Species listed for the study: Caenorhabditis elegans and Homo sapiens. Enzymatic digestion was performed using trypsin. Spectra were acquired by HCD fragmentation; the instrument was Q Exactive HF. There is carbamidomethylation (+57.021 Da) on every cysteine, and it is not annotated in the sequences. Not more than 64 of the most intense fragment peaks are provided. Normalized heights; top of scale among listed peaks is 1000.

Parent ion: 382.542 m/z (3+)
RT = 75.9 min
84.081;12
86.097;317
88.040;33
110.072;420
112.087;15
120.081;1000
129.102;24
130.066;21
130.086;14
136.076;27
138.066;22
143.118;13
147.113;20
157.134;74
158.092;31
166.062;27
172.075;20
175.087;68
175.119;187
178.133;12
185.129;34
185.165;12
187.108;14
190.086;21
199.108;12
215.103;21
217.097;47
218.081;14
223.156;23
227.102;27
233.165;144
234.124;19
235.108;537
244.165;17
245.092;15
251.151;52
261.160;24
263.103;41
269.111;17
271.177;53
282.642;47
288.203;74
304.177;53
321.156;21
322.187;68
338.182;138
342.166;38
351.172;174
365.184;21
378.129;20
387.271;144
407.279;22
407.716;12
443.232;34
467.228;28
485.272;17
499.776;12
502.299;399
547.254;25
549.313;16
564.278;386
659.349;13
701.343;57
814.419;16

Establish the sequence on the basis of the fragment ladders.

The neutral mass calculated from the precursor m/z 382.542 and charge 3+ is 1144.604 Da.

y-ion series, C-terminus onward, starting at 19.018 (water plus a proton):
y1 175.119: +156.101 = R
y2 338.182: +163.063 = Y
y3 467.228: +129.046 = E
y4 564.278: +97.050 = P
y5 701.343: +137.065 = H
y6 814.419: +113.076 = L/I
Last y ion to whole peptide (MH+): 331.19 = an unresolved gap

Together the steps give (331.19 Da)LHPEYR, with each open stretch written as its mass. Leu and Ile weigh the same, so both are written L.

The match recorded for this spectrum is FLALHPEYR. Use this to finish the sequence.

FLA weighs 331.190, for the gap of 331.19.
Whole peptide: calculated 1144.603 Da, measured 1144.604.

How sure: 0.99
Annotation: 86.10 -> imm L/I | 110.07 -> imm H | 112.09 -> imm R-NH3 | 120.08 -> imm F | 136.08 -> imm Y | 157.13 -> LA-CO internal | 158.09 -> y(1)-NH3+ | 175.12 -> y(1)+ | 185.13 -> LA internal | 199.11 -> PE-CO internal | 223.16 -> LH-CO internal | 227.10 -> PE internal | 233.17 -> a(2)+ | 251.15 -> LH internal | 261.16 -> b(2)+ | 282.64 -> y(4)++ | 321.16 -> y(2)-NH3+ | 322.19 -> ALH internal | 338.18 -> y(2)+ | 342.17 -> y(5)-H2O++ | 351.17 -> y(5)++ | 407.72 -> y(6)++ | 443.23 -> y(7)++ | 467.23 -> y(3)+ | 499.78 -> y(8)++ | 547.25 -> y(4)-NH3+ | 564.28 -> y(4)+ | 701.34 -> y(5)+ | 814.42 -> y(6)+